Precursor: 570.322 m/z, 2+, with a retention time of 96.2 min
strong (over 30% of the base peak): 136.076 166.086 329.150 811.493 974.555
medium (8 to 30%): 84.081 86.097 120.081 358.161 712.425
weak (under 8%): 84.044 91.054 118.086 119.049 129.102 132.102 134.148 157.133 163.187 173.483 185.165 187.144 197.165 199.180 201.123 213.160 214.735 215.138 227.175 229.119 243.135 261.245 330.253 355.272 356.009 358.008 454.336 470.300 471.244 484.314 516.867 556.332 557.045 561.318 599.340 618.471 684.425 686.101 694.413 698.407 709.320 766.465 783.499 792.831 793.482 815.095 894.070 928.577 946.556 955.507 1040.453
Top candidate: KLLEDLVYF
How sure: 99%
Modified residues: none | Monoisotopic mass: 1138.6274 Da | Bond coverage: 6 of 8 | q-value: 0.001 | Organism: Homo sapiens | Observed mass: 1138.629 Da | Stretches of unproven order: K1-L3
Ion assignments: b7 = 811.493, b8 = 974.555, imm Y = 136.076, y2 = 329.150, y1 = 166.086, imm F = 120.081, imm L/I = 86.097, b6 = 712.425, imm K-NH3 = 84.081, int. LED = 358.161, b5 = 599.340, a7 = 783.499, int. LLED = 471.244, b7-H2O = 793.482, a8 = 946.556, b4 = 484.314, int. LV = 213.160, int. DL = 229.119, a6 = 684.425, int. LL-CO = 199.180, b6-H2O = 694.413, int. LE-CO = 215.138, p-H2O²⁺ = 561.318, int. DL-CO = 201.123, int. LL = 227.175, imm E-H2O = 84.044, b3 = 355.272, int. LV-CO = 185.165, int. LE = 243.135

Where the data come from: The sample is from Homo sapiens. Sample conditions: run type: fraction series; strain: SK-N-MC expressing HLA-A*02:01; material: cells; health: Ewing sarcoma; treatment: untreated; extract: HLA class I peptides (bb7.2 immunoprecipitation); fraction: 1. The peptides were measured without protease digestion. Measurements were performed with Orbitrap Fusion as the instrument.